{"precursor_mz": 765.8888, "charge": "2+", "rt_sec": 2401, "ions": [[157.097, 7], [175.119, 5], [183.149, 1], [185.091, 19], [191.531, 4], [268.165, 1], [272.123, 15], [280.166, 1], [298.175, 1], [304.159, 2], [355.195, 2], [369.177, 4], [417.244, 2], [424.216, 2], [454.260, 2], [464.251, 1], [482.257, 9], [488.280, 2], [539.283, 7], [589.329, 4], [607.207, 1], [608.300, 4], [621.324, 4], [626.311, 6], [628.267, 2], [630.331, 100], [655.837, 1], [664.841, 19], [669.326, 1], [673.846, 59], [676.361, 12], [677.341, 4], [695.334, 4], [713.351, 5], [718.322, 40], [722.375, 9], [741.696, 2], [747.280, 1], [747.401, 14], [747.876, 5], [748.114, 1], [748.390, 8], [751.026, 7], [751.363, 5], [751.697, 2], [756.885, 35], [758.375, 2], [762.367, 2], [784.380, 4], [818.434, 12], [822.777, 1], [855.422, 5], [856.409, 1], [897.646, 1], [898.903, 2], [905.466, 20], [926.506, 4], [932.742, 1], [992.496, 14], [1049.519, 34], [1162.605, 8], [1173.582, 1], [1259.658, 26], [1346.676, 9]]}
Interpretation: SPSPLGSSAASTALER
How sure: 99%
Mods: none; Monoisotopic mass: 1529.7686 Da; Precursor mass error: -3.6 ppm; Share of listed intensity explained: 82%; Backbone bonds with an ion: 15 of 15; Protein match: F-BAR domain only protein 1 (FCHO1, O14526); Position in protein: 585-600; Precursor neutral mass: 1529.763 Da
What each peak is: 157.10 is a2+ | 175.12 is y1+ | 185.09 is b2+ | 268.17 is int(PLG) | 272.12 is b3+ | 280.17 is int(SPL-H2O) | 298.18 is int(SPL) | 304.16 is y2+ | 355.20 is int(SPLG) | 369.18 is b4+ | 417.24 is y3+ | 464.25 is b5-H2O+ | 482.26 is b5+ | 488.28 is y4+ | 539.28 is b6+ | 589.33 is y5+ | 608.30 is b7-H2O+ | 621.32 is y13-H2O++ | 626.31 is b7+ | 630.33 is y13++ | 664.84 is y14-H2O++ | 673.85 is y14++ | 676.36 is y6+ | 695.33 is b8-H2O+ | 713.35 is b8+ | 722.38 is y15++ | 747.40 is y7+ | 756.89 is precursor-H2O++ | 784.38 is b9+ | 818.43 is y8+ | 855.42 is b10+ | 905.47 is y9+ | 992.50 is y10+ | 1049.52 is y11+ | 1162.61 is y12+ | 1259.66 is y13+ | 1346.68 is y14+

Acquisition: Taxonomy: Homo sapiens. The fragments were produced by HCD.